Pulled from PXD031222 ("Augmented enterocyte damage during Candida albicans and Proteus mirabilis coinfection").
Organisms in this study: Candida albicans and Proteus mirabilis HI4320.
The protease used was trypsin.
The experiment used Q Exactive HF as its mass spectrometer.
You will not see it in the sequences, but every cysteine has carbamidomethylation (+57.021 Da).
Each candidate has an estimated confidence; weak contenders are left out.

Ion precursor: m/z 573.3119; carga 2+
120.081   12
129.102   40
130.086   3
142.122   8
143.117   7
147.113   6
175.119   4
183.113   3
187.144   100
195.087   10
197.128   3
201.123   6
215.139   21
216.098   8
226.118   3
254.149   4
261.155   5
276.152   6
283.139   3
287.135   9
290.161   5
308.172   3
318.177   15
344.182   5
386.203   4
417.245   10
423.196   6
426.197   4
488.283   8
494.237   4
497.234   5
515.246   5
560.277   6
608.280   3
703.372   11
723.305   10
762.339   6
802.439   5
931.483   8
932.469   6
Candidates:
  TIEVSQAVGNK	99%
Chemical formula: C48H84N14O18
Precursor error: +0.4 ppm
Share of listed intensity explained: 67%
Bonds covered: 8 of 10
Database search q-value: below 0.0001
Species: Proteus mirabilis
Fragment ions:
120.081   12 "n/a"
129.102   40 "y1-H2O"
130.086   3 "y1-NH3"
142.122   8 "n/a"
143.117   7 "n/a"
147.113   6 "y1"
175.119   4 "n/a"
183.113   3 "n/a"
187.144   100 "a2"
195.087   10 "n/a"
197.128   3 "b2-H2O"
201.123   6 "n/a"
215.139   21 "b2"
216.098   8 "internal-SQ"
226.118   3 "n/a"
254.149   4 "n/a"
261.155   5 "y2"
276.152   6 "n/a"
283.139   3 "n/a"
287.135   9 "internal-SQA"
290.161   5 "n/a"
308.172   3 "n/a"
318.177   15 "y3"
344.182   5 "b3"
386.203   4 "internal-VSQA"
417.245   10 "y4"
423.196   6 "n/a"
426.197   4 "n/a"
488.283   8 "y5"
494.237   4 "n/a"
497.234   5 "n/a"
515.246   5 "n/a"
560.277   6 "n/a"
608.280   3 "n/a"
703.372   11 "y7"
723.305   10 "n/a"
762.339   6 "n/a"
802.439   5 "y8"
931.483   8 "y9"
932.469   6 "n/a"
Probably mixed in: HGLDANDFKE (2+, m/z 573.26): b2 195.087, b3 308.172, b4 423.196, b5 494.237, b6 608.280, b7 723.305